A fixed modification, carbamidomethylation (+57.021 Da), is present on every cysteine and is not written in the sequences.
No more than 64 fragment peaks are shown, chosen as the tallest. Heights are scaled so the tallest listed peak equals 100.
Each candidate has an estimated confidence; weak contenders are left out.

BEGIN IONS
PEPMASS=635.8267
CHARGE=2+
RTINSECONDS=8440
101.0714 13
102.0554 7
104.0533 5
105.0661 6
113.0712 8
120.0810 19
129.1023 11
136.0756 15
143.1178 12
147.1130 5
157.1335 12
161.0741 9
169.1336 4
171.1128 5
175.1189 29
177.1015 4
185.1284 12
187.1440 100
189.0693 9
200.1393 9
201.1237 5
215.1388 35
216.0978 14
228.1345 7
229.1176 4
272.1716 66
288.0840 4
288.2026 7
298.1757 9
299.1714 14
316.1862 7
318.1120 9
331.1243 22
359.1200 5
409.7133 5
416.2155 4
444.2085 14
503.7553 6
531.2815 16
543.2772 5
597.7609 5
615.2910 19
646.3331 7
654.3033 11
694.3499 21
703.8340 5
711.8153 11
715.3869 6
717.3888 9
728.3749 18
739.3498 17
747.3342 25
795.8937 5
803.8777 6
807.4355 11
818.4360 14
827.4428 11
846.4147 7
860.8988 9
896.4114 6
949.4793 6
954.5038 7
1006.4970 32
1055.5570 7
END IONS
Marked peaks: y1 (175.1189), y2 (272.1716), y5 (615.2910), y6 (728.3749), y7 (827.4428), y9 (1055.5570), b2 (216.0978), b3 (331.1243), b4 (444.2085), b5 (543.2772), a4 (416.2155), Imm-Q (101.0714), Imm-M (104.0533)
Peptide matches: {"SQDLVLPMDPR": "very high"}
Formula: C54H91N15O18S; Precursor error: +0.1 ppm; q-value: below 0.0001; Measured neutral mass: 1269.639 Da; Stretches of unproven order: S1-Q2, P7-D9

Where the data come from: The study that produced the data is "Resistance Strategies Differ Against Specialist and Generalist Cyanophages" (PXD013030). Conditions of this sample: organism: Synechococcus; treatment: uninfected. Digestion of the proteins employed trypsin. Instrument: Q Exactive (fragmentation by HCD).